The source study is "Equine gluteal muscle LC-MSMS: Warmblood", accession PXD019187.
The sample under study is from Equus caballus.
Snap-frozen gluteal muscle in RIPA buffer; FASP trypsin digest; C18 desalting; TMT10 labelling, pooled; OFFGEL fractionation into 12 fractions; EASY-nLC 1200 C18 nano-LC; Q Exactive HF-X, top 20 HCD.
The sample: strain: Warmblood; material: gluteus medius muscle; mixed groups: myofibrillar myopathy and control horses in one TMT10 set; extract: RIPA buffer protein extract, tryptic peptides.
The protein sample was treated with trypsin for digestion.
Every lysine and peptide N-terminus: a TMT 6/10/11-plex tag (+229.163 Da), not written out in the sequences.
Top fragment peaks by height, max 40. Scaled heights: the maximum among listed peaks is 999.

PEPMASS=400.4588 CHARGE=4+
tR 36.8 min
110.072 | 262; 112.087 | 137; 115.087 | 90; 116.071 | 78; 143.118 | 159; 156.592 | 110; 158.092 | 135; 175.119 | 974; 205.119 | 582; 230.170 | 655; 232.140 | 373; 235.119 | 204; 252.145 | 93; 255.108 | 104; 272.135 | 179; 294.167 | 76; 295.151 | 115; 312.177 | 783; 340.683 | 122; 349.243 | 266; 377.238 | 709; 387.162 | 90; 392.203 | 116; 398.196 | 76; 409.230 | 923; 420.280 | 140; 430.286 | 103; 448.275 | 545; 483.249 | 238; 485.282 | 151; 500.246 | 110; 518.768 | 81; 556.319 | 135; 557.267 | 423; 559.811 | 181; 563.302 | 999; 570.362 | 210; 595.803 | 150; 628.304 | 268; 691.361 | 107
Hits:
- FADAGLDRDPHR: 99%
Mods: only the fixed ones
Formula: C66[13C]4H108N21[15N]O21
Mass error: -6.4 ppm
Cleavages seen: 10 of 11
Protein match: Caveolin-2 (CAV2, Q2QLB1)
Residues: 33-44
Species: Equus caballus
Neutral mass: 1597.806 Da
Residues the ladder does not order: R8-D9
Assignments: 175.119 (y1+) | 312.177 (y2+) | 156.592 (y2++) | 409.230 (y3+) | 205.119 (y3++) | 340.683 (y5++) | 398.196 (y6++) | 483.249 (y8++) | 518.768 (y9++) | 377.238 (b1+) | 448.275 (b2+) | 563.302 (b3+) | 691.361 (b5+) | 595.803 (b9++) | 158.092 (y1-NH3+) | 294.167 (y2-H2O+) | 295.151 (y2-NH3+) | 392.203 (y3-NH3+) | 349.243 (a1+) | 420.280 (a2+) | 235.119 (internal PH) | 272.135 (internal DR) | 387.162 (internal DRD) | 500.246 (internal LDRD) | 110.072 (imm H) | 112.087 (imm R-NH3) | 230.170 (tag ion)